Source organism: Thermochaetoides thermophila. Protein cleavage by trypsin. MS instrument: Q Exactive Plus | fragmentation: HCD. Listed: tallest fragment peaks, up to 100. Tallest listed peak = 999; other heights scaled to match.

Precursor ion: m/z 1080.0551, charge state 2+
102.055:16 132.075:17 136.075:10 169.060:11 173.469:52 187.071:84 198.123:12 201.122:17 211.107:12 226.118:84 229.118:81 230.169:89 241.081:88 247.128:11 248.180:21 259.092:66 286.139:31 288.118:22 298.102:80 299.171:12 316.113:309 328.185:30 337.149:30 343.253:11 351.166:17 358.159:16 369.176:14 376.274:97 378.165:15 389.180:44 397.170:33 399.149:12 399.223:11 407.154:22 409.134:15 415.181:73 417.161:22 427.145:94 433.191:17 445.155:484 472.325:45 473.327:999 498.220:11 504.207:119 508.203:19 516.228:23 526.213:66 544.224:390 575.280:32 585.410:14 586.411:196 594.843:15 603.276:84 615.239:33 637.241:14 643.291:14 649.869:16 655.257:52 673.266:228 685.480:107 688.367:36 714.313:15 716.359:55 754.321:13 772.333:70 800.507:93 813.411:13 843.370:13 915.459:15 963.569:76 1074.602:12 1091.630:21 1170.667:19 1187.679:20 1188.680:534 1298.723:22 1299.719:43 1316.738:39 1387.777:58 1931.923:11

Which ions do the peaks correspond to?
376.27 (y1 +K(+229.16)) | 473.33 (y2 +P) | 586.41 (y3 +L) | 685.48 (y4 +V) | 800.51 (y5 +D) | 963.57 (y6 +Y) | 1091.63 (y7 +Q) | 1188.68 (y8 +P) | 594.84 (y8(2+)) | 1316.74 (y9 +Q) | 1387.78 (y10 +A) | 259.09 (b2 +(+42.01)-SE) | 316.11 (b3 +G) | 445.16 (b4 +E) | 544.22 (b5 +V) | 673.27 (b6 +E) | 772.33 (b7 +V) | 843.37 (b8 +A) | 1074.60 (y7-NH3) | 1170.67 (y8-H2O) | 1298.72 (y9-H2O) | 1299.72 (y9-NH3) | 649.87 (y9-H2O(2+)) | 241.08 (b2-H2O) | 298.10 (b3-H2O) | 427.15 (b4-H2O) | 526.21 (b5-H2O) | 655.26 (b6-H2O) | 754.32 (b7-H2O) | 102.06 (a1) | 288.12 (a3) | 417.16 (a4) | 516.23 (a5) | 169.06 (internal-EG-H2O) | 187.07 (internal-EG) | 198.12 (internal-QP-CO) | 201.12 (internal-EV-CO) | 211.11 (internal-EV-H2O) | 226.12 (internal-QP) | 229.12 (internal-EV) | 286.14 (internal-GEV) | 299.17 (internal-VAQ) | 328.19 (internal-VEV) | 358.16 (internal-EVE) | 378.17 (internal-YDV) | 389.18 (internal-PQY) | 399.22 (internal-VEVA) | 407.15 (internal-QYD) | 415.18 (internal-EGEV) | 504.21 (internal-PQYD) | 603.28 (internal-PQYDV) | 716.36 (internal-PQYDVL) | 136.08 (immonium Y) | 230.17 (cleaved tag)

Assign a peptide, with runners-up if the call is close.
(+42.01)-SEGEVEVAQPQYDVLPK(+229.16), probability 0.99

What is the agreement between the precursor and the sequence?
We calculate m/z 1080.0571, so the error is -1.9 ppm.

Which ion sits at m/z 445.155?
Assignment for m/z 445.155: b4, i.e. the first 4 residues (SEGE), charge 1+.

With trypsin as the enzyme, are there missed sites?
No.

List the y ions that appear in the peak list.
y1, y2, y3, y4, y5, y6, y7, y8, y9 and y10.